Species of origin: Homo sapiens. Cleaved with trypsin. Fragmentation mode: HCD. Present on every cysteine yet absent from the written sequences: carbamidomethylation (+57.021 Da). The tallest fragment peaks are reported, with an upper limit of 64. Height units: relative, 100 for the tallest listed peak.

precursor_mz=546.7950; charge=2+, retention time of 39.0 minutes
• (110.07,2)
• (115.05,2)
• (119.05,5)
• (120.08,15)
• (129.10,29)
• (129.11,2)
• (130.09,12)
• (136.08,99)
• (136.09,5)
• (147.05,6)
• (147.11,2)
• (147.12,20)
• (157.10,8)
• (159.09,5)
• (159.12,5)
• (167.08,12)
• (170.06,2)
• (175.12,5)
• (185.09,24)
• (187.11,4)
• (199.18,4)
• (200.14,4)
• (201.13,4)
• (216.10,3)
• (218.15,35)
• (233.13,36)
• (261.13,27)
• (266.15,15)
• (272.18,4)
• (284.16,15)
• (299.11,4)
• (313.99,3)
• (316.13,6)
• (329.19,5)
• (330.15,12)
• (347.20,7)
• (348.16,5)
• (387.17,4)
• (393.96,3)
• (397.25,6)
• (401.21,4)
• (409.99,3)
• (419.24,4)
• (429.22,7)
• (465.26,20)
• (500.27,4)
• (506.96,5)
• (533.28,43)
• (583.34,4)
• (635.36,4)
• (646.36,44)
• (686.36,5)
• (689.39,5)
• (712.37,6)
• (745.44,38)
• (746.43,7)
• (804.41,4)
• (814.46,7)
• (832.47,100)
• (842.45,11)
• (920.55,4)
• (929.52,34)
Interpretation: YPSVIWEAK
Confidence in the match: confident
Elemental formula: C53H77N11O14 | Calculated monoisotopic mass: 1091.5651 Da | Mass error: +9.4 ppm | Matched intensity: 84% | Organism: Homo sapiens | Observed mass: 1091.575 Da | Order taken from the database: none
Assigned peaks: 129.10 y1-18; 130.09 y1-17; 136.08 imm(Y); 147.12 y1; 157.10 internal PS-28; 159.09 imm(W); 159.12 internal SV-28; 167.08 internal PS-18; 185.09 internal PS; 187.11 internal SV; 200.14 y2-18; 201.13 y2-17; 218.15 y2; 233.13 a2; 261.13 b2; 266.15 internal PSV-18; 284.16 internal PSV; 316.13 internal WE; 329.19 y3-18; 330.15 b3-18; 347.20 y3; 348.16 b3; 387.17 internal WEA; 397.25 internal PSVI; 429.22 b4-18; 465.26 y8^2; 533.28 y4; 646.36 y5; 712.37 internal PSVIWE; 745.44 y6; 814.46 y7-18; 832.47 y7; 929.52 y8